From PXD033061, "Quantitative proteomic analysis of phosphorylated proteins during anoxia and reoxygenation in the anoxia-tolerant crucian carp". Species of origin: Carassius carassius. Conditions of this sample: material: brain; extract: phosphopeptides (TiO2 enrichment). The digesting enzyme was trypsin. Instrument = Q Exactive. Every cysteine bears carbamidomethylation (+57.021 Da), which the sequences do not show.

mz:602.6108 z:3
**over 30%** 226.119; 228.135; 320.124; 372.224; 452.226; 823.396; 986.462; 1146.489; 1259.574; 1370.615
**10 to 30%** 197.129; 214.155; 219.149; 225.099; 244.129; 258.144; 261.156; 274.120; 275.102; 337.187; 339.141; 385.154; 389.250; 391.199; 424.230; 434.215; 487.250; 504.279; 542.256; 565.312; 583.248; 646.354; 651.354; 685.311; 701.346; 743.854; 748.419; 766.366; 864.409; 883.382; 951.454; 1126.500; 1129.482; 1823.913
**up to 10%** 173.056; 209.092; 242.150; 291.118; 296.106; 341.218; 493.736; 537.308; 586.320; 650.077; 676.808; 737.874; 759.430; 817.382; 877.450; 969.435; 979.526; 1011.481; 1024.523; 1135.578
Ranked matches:
- N[Deamidated]GFVQLCYGDFDKNK (0.95)
Modifications: deamidation on N1 | Elemental formula: C80H116N20O26S | Theoretical neutral mass: 1804.8090 Da | Error: +0.8 ppm | Matched intensity: 60% | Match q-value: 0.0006 | Order taken from the database: N1-G2, V4-Q5, N14-K15
Assignments: 261.16 y2, 389.25 y3, 504.28 y4, 651.35 y5, 766.37 y6, 823.40 y7, 986.46 y8, 493.74 y8²⁺, 1146.49 y9, 1259.57 y10, 743.85 y12²⁺, 817.38 y13²⁺, 173.06 b2, 320.12 b3, 244.13 y2-NH3, 372.22 y3-NH3, 487.25 y4-NH3, 969.44 y8-NH3, 1370.62 y11-NH3, 685.31 y11-H2O²⁺, 214.16 internal QL-CO, 228.14 internal VQ, 242.15 internal QL, 274.12 internal LC, 341.22 internal VQL, 391.20 internal FDK